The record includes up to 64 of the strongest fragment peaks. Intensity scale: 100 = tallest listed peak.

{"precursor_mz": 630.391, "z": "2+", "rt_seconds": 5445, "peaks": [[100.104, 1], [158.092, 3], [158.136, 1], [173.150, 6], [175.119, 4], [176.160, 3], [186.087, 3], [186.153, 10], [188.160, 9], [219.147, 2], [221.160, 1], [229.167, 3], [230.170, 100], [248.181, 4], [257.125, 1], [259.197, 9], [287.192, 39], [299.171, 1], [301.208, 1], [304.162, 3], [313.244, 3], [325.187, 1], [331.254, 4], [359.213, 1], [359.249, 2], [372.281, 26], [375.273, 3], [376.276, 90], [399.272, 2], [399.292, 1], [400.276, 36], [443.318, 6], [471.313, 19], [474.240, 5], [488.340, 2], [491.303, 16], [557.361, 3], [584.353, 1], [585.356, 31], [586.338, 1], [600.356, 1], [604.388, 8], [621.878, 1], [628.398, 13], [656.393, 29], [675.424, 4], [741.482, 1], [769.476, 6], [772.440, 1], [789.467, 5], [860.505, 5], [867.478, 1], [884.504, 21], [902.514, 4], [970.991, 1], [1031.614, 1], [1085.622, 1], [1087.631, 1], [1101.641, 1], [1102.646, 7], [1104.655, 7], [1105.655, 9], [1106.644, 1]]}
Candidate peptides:
- [TMT6plex]-GLANAIDK[TMT6plex] (prob. 99%)
Mods: a TMT 6/10/11-plex tag on the N-terminus and a TMT 6/10/11-plex tag on K8; Chemical formula: C50[13C]8H100N12[15N]2O16; Matched intensity: 82%; Bonds covered: 7 of 7; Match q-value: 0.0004; Measured neutral mass: 1258.767 Da; Residues the ladder does not order: none
Peak annotations: 376.276 (y1+); 491.303 (y2+); 604.388 (y3+); 675.424 (y4+); 789.467 (y5+); 860.505 (y6+); 287.192 (b1+); 400.276 (b2+); 471.313 (b3+); 585.356 (b4+); 656.393 (b5+); 769.476 (b6+); 884.504 (b7+); 359.249 (y1-NH3+); 772.440 (y5-NH3+); 867.478 (b7-NH3+); 259.197 (a1+); 372.281 (a2+); 443.318 (a3+); 557.361 (a4+); 628.398 (a5+); 741.482 (a6+); 621.878 (parent-NH3++); 158.092 (AN-CO internal); 186.087 (AN internal); 257.125 (ANA internal); 299.171 (LAN internal); 230.170 (tag ion)

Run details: Sample organism: Emiliania huxleyi. Peptides were generated by digestion with trypsin. For these measurements the instrument was Q Exactive HF and fragmentation was done by HCD.